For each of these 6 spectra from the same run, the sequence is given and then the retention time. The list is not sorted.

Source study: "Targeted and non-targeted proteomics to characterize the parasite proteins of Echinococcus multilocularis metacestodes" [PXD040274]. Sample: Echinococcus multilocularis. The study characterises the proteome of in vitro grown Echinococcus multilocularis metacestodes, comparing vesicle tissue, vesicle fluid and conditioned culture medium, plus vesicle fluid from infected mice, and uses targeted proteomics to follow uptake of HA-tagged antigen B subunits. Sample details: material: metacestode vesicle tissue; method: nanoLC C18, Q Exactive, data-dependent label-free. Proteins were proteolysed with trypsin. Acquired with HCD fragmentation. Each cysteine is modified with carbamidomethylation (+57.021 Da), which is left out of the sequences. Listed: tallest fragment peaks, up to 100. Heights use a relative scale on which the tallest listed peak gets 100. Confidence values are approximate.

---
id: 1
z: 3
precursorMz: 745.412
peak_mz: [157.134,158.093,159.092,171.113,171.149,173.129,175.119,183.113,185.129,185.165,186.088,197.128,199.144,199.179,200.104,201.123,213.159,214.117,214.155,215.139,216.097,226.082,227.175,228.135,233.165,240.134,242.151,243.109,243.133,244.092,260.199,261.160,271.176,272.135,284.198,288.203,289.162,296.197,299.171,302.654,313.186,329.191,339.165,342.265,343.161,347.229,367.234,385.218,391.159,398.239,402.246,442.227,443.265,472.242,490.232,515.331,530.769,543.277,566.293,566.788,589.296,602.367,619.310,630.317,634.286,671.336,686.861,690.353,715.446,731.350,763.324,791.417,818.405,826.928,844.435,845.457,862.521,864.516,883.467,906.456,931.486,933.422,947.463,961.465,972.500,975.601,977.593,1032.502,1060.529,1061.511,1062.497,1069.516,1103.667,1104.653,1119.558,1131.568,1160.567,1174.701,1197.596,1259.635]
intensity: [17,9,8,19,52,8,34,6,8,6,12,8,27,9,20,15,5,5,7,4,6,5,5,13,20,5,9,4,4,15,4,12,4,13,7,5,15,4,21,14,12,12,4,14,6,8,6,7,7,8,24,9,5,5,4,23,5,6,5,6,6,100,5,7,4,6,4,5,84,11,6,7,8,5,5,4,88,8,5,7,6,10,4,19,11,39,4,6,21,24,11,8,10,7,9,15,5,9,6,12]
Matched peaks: 175.119 [y1], 289.162 [y2], 402.246 [y3], 515.331 [y4], 602.367 [y5], 715.446 [y6], 862.521 [y7], 975.601 [y8], 1103.667 [y9], 1174.701 [y10], 199.144 [b2], 313.186 [b3], 442.227 [b4], 589.296 [b5], 961.465 [b8], 1060.529 [b9], 530.769 [b9^2+], 1131.568 [b10], 566.293 [b10^2+], 1259.635 [b11], 630.317 [b11^2+], 686.861 [b12^2+], 158.093 [y1-NH3], 272.135 [y2-NH3], 385.218 [y3-NH3], 171.149 [a2], 173.129 [int(IS-CO)], 183.113 [int(IS-H2O)], 199.179 [int(IL-CO)], 200.104 [int(AQ)], 201.123 [int(IS)], 214.117 [int(VN)], 214.155 [int(QL-CO)], 216.097 [int(NE-CO)], 226.082 [int(NE-H2O)], 227.175 [int(IL)], 228.135 [int(LN)], 233.165 [int(LF-CO)], 242.151 [int(QL)], 244.092 [int(NE)], 261.160 [int(LF)], 299.171 [int(VAQ)], 343.161 [int(VNE)], 391.159 [int(NEF)], 472.242 [int(KDEV)], 490.232 [int(VNEF)]
Putative peptide: VVNEFKDEVAQLFISILNR
Match confidence: 99%
Apparently also in the isolation window: GLLNAIVINEKYDAMEISLK, 3+, precursor 745.41. Ions: 171.113 [b2], 260.199 [y2], 284.198 [b3], 347.229 [y3], 398.239 [b4], 906.456 [y8]
RT: 51.2 min

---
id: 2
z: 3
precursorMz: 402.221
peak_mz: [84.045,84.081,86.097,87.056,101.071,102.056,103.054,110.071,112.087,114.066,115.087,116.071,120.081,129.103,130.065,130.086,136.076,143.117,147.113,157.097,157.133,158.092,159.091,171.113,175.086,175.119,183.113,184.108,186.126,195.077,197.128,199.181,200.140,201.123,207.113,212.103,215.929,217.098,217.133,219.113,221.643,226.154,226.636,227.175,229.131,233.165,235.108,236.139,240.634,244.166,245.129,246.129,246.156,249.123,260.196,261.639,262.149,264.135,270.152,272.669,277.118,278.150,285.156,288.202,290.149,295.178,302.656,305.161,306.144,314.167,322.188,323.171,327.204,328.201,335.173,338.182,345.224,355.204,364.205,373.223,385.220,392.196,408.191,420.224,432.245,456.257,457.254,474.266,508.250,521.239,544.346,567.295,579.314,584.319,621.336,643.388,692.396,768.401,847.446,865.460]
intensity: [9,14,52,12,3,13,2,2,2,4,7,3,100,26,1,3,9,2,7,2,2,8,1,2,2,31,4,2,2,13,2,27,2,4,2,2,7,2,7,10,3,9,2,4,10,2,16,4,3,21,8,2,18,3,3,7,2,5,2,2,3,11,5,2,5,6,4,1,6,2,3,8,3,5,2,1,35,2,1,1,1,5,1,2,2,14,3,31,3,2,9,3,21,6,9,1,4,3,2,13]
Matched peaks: 175.119 [y1], 246.156 [y2], 345.224 [y3], 474.266 [y4], 621.336 [y5], 768.401 [y6], 865.460 [y7], 364.205 [y9^3+], 212.103 [b2], 584.319 [b5], 158.092 [y1-NH3], 229.131 [y2-NH3], 328.201 [y3-NH3], 456.257 [y4-H2O], 302.656 [y5-NH3^2+], 847.446 [y7-H2O], 195.077 [b2-NH3], 322.188 [b3-H2O], 323.171 [b3-NH3], 420.224 [b4-NH3], 567.295 [b5-NH3], 87.056 [a1], 184.108 [a2], 143.117 [int(VA-CO)], 171.113 [int(VA)], 217.133 [int(PF-CO)], 226.154 [int(PK)], 245.129 [int(PF)], 249.123 [int(FE-CO)], 277.118 [int(FE)], 373.223 [int(KPF)], 392.196 [int(PFF)], 521.239 [int(PFFE)], 84.045 [imm(E-H2O)], 84.081 [imm(K-NH3)], 102.056 [imm(E)], 112.087 [imm(R-NH3)], 120.081 [imm(F)]
Putative peptide: NPKPFFEVAR
Match confidence: 99%
RT: 25.8 min

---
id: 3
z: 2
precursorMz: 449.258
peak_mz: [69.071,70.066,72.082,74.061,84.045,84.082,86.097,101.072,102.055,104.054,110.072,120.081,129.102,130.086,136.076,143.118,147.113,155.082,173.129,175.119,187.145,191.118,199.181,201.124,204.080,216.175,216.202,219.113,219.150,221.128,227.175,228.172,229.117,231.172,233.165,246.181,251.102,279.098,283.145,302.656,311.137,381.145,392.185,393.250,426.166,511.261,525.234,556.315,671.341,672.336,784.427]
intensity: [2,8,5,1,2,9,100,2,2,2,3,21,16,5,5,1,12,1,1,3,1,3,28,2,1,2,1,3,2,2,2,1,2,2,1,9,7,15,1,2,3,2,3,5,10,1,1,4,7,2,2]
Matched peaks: 147.113 [y1], 246.181 [y2], 393.250 [y3], 556.315 [y4], 671.341 [y5], 784.427 [y6], 227.175 [b2], 129.102 [y1-H2O], 130.086 [y1-NH3], 228.172 [y2-H2O], 199.181 [a2], 201.124 [int(ID-CO)], 229.117 [int(ID)], 251.102 [int(DY-CO)], 279.098 [int(DY)], 283.145 [int(YF-CO)], 311.137 [int(YF)], 392.185 [int(IDY)], 426.166 [int(DYF)], 525.234 [int(DYFV)], 72.082 [imm(V)], 84.082 [imm(K-NH3)], 86.097 [imm(L/I)], 120.081 [imm(F)], 136.076 [imm(Y)]
Putative peptide: LIDYFVK
Match confidence: 99%
RT: 30.5 min

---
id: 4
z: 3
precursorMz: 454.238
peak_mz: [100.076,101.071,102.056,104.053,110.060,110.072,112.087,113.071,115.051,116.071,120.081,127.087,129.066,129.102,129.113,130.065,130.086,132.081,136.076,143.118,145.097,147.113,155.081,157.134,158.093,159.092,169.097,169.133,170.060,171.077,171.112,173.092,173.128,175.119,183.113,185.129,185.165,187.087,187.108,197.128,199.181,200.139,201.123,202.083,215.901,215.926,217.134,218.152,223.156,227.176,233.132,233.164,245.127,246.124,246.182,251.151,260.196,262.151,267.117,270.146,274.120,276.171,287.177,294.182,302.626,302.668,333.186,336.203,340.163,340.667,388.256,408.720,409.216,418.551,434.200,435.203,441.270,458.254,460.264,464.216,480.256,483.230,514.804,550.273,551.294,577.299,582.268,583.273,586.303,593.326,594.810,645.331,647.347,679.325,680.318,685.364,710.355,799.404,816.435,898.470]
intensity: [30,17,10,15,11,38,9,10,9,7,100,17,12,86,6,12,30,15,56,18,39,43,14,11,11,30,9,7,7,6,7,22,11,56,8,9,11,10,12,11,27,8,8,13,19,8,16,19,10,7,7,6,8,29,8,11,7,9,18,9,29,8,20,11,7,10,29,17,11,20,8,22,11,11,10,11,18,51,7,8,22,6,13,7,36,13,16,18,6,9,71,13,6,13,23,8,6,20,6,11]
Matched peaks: 175.119 [y1], 460.264 [y3], 287.177 [y4^2+], 816.435 [y6], 408.720 [y6^2+], 458.254 [y7^2+], 551.294 [y8^2+], 594.810 [y9^2+], 645.331 [y10^2+], 173.092 [b2], 158.093 [y1-NH3], 685.364 [y5-NH3], 799.404 [y6-NH3], 898.470 [y7-NH3], 586.303 [y9-NH3^2+], 155.081 [b2-H2O], 145.097 [a2], 102.056 [imm(E)], 112.087 [imm(R-NH3)], 129.113 [imm(R)], 159.092 [imm(W)]
Putative peptide: ATSWVNELRER
Match confidence: 99%
RT: 27.1 min

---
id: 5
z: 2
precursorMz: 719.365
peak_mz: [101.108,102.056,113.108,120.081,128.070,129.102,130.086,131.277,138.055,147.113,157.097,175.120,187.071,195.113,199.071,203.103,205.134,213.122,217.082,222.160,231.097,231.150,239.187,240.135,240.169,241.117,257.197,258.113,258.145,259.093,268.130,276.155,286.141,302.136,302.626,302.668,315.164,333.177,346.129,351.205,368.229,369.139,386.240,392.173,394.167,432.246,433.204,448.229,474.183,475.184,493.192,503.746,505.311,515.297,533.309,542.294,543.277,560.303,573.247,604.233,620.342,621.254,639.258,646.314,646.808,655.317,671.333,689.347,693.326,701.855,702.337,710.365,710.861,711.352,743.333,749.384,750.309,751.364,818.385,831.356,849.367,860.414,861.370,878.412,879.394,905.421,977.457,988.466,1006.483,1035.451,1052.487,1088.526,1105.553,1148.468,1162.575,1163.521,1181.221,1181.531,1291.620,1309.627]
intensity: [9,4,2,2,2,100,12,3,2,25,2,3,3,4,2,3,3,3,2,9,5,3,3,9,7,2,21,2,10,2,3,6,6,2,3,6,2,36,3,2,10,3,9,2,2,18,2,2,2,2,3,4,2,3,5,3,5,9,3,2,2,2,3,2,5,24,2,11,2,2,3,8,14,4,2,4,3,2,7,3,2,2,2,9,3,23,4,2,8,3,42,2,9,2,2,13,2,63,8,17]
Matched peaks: 147.113 [y1], 276.155 [y2], 333.177 [y3], 432.246 [y4], 560.303 [y5], 689.347 [y6], 818.385 [y7], 905.421 [y8], 1052.487 [y9], 1181.531 [y10], 1309.627 [y11], 655.317 [y11^2+], 257.197 [b2], 386.240 [b3], 533.309 [b4], 620.342 [b5], 749.384 [b6], 1006.483 [b8], 503.746 [b8^2+], 1105.553 [b9], 1162.575 [b10], 1291.620 [b11], 646.314 [b11^2+], 129.102 [y1-H2O], 130.086 [y1-NH3], 258.145 [y2-H2O], 315.164 [y3-H2O], 542.294 [y5-H2O], 543.277 [y5-NH3], 671.333 [y6-H2O], 1163.521 [y10-H2O], 646.808 [y11-NH3^2+], 239.187 [b2-H2O], 240.169 [b2-NH3], 368.229 [b3-H2O], 515.297 [b4-H2O], 860.414 [b7-H2O], 988.466 [b8-H2O], 1088.526 [b9-NH3], 101.108 [a1], 505.311 [a4], 710.365 [precursor-H2O^2+], 157.097 [int(VG)], 187.071 [int(GE)], 199.071 [int(SE-H2O)], 217.082 [int(SE)], 231.097 [int(EE-CO)], 259.093 [int(EE)], 268.130 [int(VGE-H2O)], 286.141 [int(VGE)], 474.183 [int(SEEQ)], 493.192 [int(EFSE)], 102.056 [imm(E)], 120.081 [imm(F)]
Putative peptide: KKEFSEEQVGEK
Match confidence: 99%
RT: 14.7 min

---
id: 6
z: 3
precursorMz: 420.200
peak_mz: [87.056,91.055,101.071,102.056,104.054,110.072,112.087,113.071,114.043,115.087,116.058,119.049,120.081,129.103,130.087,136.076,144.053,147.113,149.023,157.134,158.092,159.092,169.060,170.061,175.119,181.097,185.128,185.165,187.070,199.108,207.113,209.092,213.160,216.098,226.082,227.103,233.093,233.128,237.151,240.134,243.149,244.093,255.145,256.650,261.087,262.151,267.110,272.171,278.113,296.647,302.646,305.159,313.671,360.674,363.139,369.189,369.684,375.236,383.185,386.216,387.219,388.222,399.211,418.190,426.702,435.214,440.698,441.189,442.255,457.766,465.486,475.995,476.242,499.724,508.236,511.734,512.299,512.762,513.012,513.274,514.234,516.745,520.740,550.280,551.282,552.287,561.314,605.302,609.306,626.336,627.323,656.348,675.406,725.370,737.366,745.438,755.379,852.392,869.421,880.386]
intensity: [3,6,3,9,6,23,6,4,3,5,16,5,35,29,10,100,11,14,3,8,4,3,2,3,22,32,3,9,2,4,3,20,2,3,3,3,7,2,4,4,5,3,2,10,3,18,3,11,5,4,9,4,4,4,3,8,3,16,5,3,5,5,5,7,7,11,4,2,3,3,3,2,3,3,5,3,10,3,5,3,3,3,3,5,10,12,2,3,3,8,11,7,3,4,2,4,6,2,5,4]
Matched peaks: 175.119 [y1], 262.151 [y2], 375.236 [y3], 512.299 [y4], 256.650 [y4^2+], 626.336 [y5], 313.671 [y5^2+], 755.379 [y6], 869.421 [y7], 435.214 [y7^2+], 516.745 [y8^2+], 227.103 [b2], 158.092 [y1-NH3], 609.306 [y5-NH3], 305.159 [y5-NH3^2+], 737.366 [y6-H2O], 369.189 [y6-H2O^2+], 369.684 [y6-NH3^2+], 852.392 [y7-NH3], 426.702 [y7-NH3^2+], 508.236 [y8-NH3^2+], 209.092 [b2-H2O], 102.056 [a1], 199.108 [a2], 216.098 [int(NE-CO)], 226.082 [int(NE-H2O)], 244.093 [int(NE)], 278.113 [int(YN)], 87.056 [imm(N)], 110.072 [imm(H)], 112.087 [imm(R-NH3)], 136.076 [imm(Y)]
Putative peptide: EPYNENHLSR
Match confidence: 99%
RT: 15.8 min